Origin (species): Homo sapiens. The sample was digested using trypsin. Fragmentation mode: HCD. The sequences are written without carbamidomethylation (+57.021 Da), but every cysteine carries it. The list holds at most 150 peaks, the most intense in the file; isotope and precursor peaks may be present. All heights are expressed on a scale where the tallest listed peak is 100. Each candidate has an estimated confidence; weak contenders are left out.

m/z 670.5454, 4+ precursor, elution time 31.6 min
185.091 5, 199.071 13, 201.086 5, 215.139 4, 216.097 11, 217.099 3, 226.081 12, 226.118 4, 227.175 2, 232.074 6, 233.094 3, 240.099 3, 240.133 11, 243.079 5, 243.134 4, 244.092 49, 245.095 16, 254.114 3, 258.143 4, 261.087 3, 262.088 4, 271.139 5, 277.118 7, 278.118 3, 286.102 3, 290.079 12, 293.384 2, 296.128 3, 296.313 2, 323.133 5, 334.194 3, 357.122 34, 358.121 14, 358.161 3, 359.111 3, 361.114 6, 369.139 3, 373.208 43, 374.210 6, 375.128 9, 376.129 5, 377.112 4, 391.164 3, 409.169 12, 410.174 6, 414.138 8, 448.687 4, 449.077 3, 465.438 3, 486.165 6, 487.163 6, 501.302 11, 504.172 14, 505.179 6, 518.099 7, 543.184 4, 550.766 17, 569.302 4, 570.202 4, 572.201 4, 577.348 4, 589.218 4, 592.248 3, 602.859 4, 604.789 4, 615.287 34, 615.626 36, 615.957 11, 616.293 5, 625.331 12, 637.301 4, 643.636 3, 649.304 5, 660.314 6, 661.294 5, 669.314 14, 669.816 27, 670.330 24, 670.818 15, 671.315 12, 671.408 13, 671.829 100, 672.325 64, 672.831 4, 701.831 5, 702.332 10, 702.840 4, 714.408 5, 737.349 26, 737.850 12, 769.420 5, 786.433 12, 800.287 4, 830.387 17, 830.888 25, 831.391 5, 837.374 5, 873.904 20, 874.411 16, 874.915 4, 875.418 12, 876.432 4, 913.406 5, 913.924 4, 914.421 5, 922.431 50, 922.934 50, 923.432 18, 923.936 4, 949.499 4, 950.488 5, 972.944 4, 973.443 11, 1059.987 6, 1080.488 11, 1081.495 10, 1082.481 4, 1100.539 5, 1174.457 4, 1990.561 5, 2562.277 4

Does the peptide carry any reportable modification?
Yes. To report: deamidation on N18.

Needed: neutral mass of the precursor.
2678.152 Da, calculated as (m/z − 1.00728) × 4.

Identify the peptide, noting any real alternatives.
EAACESSTPSWASDHNYN[Deamidated]AVKPEK
Estimated confidence: 0.99
Not ruled out: none

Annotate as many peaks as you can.
- b2, 201.086
- b3-H2O, 254.114
- y2-H2O, 258.143
- int. ACE, 361.114
- y3, 373.208
- y3 13C, 374.210
- int. CES, 377.112
- y4, 501.302
- b5-H2O, 543.184
- y16+++, 615.287
- y16+++ 13C, 615.626
- y16+++ 13C2, 615.957
- y16+++ 13C3, 616.293
- y11-H2O++, 649.304
- y12++, 701.831
- y13++, 737.349
- y13++ 13C, 737.850
- y7, 786.433
- y14++, 830.387
- y14++ 13C, 830.888
- y14++ 13C2, 831.391
- y15++, 873.904
- y15++ 13C, 874.411
- y15++ 13C2, 874.915
- y16-NH3++, 913.924
- y16-NH3++ 13C, 914.421
- y16++, 922.431
- y16++ 13C, 922.934
- y16++ 13C2, 923.432
- y16++ 13C3, 923.936
- y8, 949.499
- y19++, 1059.987

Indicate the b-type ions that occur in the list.
b2.